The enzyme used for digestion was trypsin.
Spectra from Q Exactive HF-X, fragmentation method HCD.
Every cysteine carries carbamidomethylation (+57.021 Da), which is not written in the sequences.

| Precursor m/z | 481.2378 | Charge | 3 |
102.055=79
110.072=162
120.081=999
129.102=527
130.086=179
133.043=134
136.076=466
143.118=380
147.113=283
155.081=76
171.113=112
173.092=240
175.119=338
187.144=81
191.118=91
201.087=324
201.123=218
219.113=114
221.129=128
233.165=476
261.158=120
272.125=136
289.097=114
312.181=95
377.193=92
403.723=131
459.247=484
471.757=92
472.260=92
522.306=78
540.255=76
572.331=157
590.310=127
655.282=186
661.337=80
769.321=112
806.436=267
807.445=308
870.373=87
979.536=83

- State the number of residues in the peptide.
  Residues: 11.

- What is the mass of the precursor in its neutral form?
  Subtract 1.00728 from the m/z and multiply the result by 3: 1440.692 Da.

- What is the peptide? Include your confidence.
  RGYYDNTIFHR (prob. 99%)

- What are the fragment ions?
  imm(H) (110.072) | imm(F) (120.081) | imm(Y) (136.076) | y1+ (175.119) | y2+ (312.181) | b3+ (377.193) | y3+ (459.247) | b4+ (540.255) | y4+ (572.331) | b5+ (655.282) | b6+ (769.321) | b7+ (870.373)

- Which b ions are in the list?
  b3, b4, b5, b6 and b7.

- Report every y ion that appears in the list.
  y1, y2, y3 and y4.

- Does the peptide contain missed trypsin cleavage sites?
  Yes: after R1 (1 in all).